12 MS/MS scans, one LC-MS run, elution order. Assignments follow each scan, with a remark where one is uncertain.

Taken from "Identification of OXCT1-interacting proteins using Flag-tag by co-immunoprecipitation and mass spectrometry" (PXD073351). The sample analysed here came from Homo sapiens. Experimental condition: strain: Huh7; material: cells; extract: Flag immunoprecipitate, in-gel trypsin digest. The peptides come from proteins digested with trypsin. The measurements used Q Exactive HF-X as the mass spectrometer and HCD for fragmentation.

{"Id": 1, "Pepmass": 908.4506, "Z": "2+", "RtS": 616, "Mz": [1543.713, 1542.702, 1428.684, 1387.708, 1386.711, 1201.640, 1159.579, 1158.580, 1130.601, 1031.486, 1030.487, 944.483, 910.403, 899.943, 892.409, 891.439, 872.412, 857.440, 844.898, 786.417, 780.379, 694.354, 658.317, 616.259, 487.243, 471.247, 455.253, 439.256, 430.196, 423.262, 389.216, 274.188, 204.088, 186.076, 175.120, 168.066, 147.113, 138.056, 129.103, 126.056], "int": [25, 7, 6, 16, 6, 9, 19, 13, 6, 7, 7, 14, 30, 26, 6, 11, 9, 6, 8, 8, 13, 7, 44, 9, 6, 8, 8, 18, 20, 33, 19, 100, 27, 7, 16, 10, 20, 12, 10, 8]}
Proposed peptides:
1. KEGDGEAK(+57.02)SAKPGDDVR (70%)
Interpreted peaks:
175.120,y1
274.188,y2
389.216,y3
658.317,y6
786.417,y7
944.483,y9
1386.711,y13
430.196,b4
616.259,b6
872.412,b8
1030.487,b10
1158.580,b11
1542.702,b15
899.943,precursor-17(2+)
1031.486,b10 13C

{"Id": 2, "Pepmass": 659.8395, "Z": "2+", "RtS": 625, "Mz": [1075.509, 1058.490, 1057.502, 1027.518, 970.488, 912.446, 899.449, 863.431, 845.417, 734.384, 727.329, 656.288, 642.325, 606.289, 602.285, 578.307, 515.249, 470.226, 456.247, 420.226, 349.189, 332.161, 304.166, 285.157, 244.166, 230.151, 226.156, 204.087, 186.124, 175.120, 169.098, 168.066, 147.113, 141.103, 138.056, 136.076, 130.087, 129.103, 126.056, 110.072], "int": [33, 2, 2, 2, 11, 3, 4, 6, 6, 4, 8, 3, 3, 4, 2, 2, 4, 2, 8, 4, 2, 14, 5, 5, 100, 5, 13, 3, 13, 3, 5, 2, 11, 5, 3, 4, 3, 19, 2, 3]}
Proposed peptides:
1. YK(+57.02)AGEKEPDPK (70%)
Interpreted peaks:
147.113,y1
244.166,y2
456.247,y4
899.449,y8
970.488,y9
578.307,y10(2+)
349.189,b2
420.226,b3
606.289,b5
734.384,b6
863.431,b7
1075.509,b9
129.103,y1-18
130.087,y1-17
226.156,y2-18
332.161,b2-17
845.417,b7-18
1057.502,b9-18
1058.490,b9-17
470.226,int KEPD
136.076,imm Y

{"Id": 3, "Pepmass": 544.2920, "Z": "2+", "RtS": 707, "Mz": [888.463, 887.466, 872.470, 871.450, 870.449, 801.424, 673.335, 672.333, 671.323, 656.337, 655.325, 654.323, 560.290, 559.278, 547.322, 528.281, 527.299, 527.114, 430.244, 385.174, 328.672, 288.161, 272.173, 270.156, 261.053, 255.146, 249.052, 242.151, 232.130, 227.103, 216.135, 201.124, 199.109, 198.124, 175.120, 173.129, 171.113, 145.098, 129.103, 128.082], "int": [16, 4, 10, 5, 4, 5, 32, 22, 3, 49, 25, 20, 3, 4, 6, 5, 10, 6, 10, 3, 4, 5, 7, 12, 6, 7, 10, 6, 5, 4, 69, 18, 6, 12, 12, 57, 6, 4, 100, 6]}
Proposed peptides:
1. SISKP(+15.99)EGTPR (70%)
Interpreted peaks:
175.120,y1
272.173,y2
430.244,y4
559.278,y5
672.333,y6
887.466,y8
201.124,b2
288.161,b3
255.146,y2-17
654.323,y6-18
173.129,a2
385.174,int EGTP

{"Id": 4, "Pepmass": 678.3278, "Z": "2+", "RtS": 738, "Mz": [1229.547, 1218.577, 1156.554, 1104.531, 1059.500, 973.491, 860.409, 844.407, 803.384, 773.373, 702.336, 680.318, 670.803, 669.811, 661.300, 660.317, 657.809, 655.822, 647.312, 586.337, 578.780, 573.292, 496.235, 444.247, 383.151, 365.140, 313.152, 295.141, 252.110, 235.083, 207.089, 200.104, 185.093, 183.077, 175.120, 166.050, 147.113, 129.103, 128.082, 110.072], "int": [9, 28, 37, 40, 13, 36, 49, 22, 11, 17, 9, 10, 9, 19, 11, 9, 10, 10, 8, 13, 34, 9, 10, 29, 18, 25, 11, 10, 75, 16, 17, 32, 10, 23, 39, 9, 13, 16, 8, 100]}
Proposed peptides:
1. HNMLGGC(+57.02)PK(+57.02)ER (30%)
2. HNMLGGC(+57.02)PKE(+57.02)R (10%)
The doubt is over which residue is modified.
Interpreted peaks (top candidate):
175.120,y1
586.337,y4
803.384,y6
860.409,y7
973.491,y8
1104.531,y9
1218.577,y10
252.110,b2
383.151,b3
496.235,b4
235.083,b2-17
365.140,b3-18
669.811,precursor-17(2+)
110.072,imm H

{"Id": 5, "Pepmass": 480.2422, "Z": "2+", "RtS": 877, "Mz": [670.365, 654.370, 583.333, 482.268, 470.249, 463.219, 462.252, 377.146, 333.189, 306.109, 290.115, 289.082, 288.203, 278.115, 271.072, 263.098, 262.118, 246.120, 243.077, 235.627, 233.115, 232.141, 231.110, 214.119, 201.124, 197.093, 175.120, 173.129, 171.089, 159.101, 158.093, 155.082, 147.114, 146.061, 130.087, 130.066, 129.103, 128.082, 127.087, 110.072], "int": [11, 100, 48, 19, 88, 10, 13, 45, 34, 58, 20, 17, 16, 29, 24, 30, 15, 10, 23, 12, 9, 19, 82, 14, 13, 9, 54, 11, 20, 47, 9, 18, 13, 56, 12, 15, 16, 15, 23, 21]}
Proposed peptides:
1. SW(+31.99)AIHTGR (90%)
Interpreted peaks:
175.120,y1
232.141,y2
333.189,y3
470.249,y4
235.627,y4(2+)
583.333,y5
654.370,y6
306.109,b2
377.146,b3
158.093,y1-17
278.115,a2
262.118,int W(+31.99)A-28
290.115,int W(+31.99)A
110.072,imm H

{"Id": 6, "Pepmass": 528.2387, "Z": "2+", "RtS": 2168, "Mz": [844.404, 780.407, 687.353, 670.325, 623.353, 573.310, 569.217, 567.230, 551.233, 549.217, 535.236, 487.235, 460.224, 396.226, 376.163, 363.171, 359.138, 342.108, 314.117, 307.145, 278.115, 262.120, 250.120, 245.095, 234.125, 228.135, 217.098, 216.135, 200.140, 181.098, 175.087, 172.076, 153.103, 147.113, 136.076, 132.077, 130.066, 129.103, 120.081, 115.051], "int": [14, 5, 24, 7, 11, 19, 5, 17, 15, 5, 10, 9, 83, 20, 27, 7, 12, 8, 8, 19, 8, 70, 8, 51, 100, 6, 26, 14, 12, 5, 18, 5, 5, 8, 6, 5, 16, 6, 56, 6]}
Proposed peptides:
1. NFNLPM(+31.99)C(+57.02)K (90%)
Interpreted peaks:
147.113,y1
307.145,y2
567.230,y4
262.120,b2
376.163,b3
129.103,y1-18
549.217,y4-18
245.095,b2-17
359.138,b3-17
234.125,a2
200.140,int NL-28
228.135,int NL
120.081,imm F

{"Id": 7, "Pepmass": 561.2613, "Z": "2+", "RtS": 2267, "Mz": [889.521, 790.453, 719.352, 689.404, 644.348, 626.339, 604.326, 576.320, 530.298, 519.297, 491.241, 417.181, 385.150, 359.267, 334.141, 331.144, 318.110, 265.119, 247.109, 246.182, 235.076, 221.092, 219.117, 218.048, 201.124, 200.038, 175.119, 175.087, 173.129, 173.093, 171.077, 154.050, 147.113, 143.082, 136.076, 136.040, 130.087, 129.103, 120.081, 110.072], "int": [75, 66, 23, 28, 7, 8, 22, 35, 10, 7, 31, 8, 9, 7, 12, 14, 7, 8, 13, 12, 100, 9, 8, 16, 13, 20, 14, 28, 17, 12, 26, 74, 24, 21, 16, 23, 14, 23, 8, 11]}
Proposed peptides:
1. EAW(+15.99)DLGVC(+57.02)R (40%)
Interpreted peaks:
175.119,y1
491.241,y4
604.326,y5
719.352,y6
385.150,b3-18
173.093,a2

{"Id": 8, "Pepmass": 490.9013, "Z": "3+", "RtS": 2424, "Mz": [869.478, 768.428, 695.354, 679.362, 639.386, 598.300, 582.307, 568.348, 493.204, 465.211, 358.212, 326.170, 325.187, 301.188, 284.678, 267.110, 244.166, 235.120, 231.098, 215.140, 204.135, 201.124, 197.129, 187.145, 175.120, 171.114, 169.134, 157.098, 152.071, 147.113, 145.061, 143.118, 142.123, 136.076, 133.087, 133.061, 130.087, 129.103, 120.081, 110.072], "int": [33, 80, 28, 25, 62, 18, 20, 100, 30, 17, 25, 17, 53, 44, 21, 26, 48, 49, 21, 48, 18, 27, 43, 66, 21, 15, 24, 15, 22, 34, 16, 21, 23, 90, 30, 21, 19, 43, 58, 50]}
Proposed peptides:
1. GSPHYFSPFRP(+15.99)Y (20%)
2. GSPHYFSP(+15.99)FRPY (10%)
The doubt is over which residue is modified.
Interpreted peaks (top candidate):
598.300,y4
695.354,y5
145.061,b2
110.072,imm H
120.081,imm F
136.076,imm Y

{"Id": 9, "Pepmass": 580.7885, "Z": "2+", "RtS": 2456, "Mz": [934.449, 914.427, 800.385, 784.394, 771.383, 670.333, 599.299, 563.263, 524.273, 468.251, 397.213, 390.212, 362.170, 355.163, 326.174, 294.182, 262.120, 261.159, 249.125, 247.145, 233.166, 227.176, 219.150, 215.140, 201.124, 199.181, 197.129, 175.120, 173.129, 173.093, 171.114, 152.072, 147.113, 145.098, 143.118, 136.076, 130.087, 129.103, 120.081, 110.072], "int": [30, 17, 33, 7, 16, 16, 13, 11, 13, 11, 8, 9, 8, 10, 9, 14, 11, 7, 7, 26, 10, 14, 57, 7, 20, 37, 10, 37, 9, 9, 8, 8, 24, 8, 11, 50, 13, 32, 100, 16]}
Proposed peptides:
1. VFNP(+15.99)YTEFK (75%)
Interpreted peaks:
147.113,y1
294.182,y2
524.273,y4
800.385,y6
914.427,y7
247.145,b2
129.103,y1-18
130.087,y1-17
219.150,a2
262.120,int FN
120.081,imm F
136.076,imm Y

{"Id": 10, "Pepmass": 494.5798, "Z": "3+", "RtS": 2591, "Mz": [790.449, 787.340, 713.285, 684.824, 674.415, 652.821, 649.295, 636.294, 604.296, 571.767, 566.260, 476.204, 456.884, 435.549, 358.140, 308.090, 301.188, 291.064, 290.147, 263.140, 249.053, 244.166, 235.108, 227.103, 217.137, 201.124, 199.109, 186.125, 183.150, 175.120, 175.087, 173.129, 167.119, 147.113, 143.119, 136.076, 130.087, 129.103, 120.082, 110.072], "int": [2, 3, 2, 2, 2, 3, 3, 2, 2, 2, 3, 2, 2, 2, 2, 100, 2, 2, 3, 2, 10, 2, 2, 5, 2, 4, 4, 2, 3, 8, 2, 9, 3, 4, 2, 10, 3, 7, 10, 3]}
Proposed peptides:
1. LPEMLK(+57.02)M(+15.99)FEDR (25%)
2. LPEM(+57.02)LKM(+15.99)FEDR (10%)
The doubt is over which residue is modified.
Interpreted peaks (top candidate):
175.120,y1
290.147,y2
566.260,y4
713.285,y5
571.767,y8(2+)
636.294,y9(2+)
684.824,y10(2+)
456.884,y10(3+)
649.295,y5-64
604.296,y9-64(2+)
652.821,y10-64(2+)
183.150,a2
120.082,imm F

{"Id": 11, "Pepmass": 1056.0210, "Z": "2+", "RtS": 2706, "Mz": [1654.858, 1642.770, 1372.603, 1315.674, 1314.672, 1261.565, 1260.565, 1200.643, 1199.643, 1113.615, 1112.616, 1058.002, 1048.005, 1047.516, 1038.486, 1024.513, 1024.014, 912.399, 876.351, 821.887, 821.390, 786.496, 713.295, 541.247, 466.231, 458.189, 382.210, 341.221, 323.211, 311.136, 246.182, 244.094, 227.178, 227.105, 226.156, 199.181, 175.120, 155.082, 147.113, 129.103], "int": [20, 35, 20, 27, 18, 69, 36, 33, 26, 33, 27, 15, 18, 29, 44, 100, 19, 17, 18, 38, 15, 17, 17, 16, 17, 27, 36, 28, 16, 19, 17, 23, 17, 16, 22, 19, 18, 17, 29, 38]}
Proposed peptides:
1. LLNEPGVQPTSVYGDFSC(+57.02)K (90%)
Interpreted peaks:
147.113,y1
541.247,y4
713.295,y6
876.351,y7
1260.565,y11
821.390,y15(2+)
227.178,b2
341.221,b3
129.103,y1-18
323.211,b3-18
199.181,a2
382.210,int PGVQ

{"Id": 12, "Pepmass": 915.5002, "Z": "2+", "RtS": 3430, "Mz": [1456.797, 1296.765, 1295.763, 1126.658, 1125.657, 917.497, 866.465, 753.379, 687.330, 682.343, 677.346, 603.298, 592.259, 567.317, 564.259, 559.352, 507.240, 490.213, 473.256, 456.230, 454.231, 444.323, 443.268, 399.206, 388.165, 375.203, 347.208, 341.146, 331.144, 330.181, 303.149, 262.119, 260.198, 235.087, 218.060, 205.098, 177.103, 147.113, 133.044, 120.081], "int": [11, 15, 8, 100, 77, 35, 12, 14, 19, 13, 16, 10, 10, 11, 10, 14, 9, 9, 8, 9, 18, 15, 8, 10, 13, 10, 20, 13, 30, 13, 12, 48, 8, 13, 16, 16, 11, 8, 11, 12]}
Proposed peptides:
1. GFGLC(+57.02)GIPENLIDALLK (99%)
Interpreted peaks:
147.113,y1
260.198,y2
444.323,y4
559.352,y5
1125.657,y10
1295.763,y12
205.098,b2
262.119,b3
375.203,b4
592.259,b6
687.330,b7-18
177.103,a2
347.208,a4
564.259,a6
331.144,int GLC(+57.02)
341.146,int PEN
388.165,int GLC(+57.02)G
454.231,int IPEN
567.317,int PENLI
682.343,int PENLID
120.081,imm F
133.044,imm C(cam)
1126.658,y10 13C